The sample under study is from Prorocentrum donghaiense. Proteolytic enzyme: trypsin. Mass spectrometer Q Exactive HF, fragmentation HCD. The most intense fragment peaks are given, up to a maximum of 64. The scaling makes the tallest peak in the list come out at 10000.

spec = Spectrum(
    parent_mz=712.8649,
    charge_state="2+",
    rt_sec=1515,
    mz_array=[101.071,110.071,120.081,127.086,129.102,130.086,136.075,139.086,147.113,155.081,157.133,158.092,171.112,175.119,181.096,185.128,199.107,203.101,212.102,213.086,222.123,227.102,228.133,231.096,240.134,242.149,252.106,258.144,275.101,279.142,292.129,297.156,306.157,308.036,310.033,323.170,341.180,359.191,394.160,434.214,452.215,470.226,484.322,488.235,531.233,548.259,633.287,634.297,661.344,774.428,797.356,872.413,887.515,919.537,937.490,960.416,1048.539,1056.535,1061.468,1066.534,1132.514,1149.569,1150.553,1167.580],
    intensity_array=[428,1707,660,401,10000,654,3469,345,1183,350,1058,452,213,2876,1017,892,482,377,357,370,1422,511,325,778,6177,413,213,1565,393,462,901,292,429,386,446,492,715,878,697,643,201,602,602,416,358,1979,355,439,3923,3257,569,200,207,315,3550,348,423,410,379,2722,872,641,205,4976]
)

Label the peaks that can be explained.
{"175.119": "y1 +R", "306.157": "y2 +M", "434.214": "y3 +Q", "548.259": "y4 +N", "661.344": "y5 +L", "774.428": "y6 +I", "937.490": "y7 +Y", "1066.534": "y8 +E", "1167.580": "y9 +T", "258.144": "b2 +EK", "359.191": "b3 +T", "488.235": "b4 +E", "158.092": "y1-NH3", "531.233": "y4-NH3", "1149.569": "y9-H2O", "1150.553": "y9-NH3", "240.134": "b2-H2O", "341.180": "b3-H2O", "470.226": "b4-H2O", "633.287": "b5-H2O", "203.101": "int. TE-CO", "213.086": "int. TE-H2O", "228.133": "int. LN", "231.096": "int. TE", "394.160": "int. TEY", "101.071": "imm(Q)", "136.075": "imm(Y)"}

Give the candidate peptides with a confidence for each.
{"EKTEYILNQMR": 0.99}

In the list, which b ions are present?
b2, b3 and b4.

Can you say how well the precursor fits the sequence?
Expected m/z 712.8638; deviation +1.6 ppm.

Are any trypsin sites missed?
1 left uncut: after K2.

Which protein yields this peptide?
PCI domain-containing protein (PCOR1329_LOCUS824, A0ABN9P8U8, Prorocentrum cordatum), residues 147 to 157.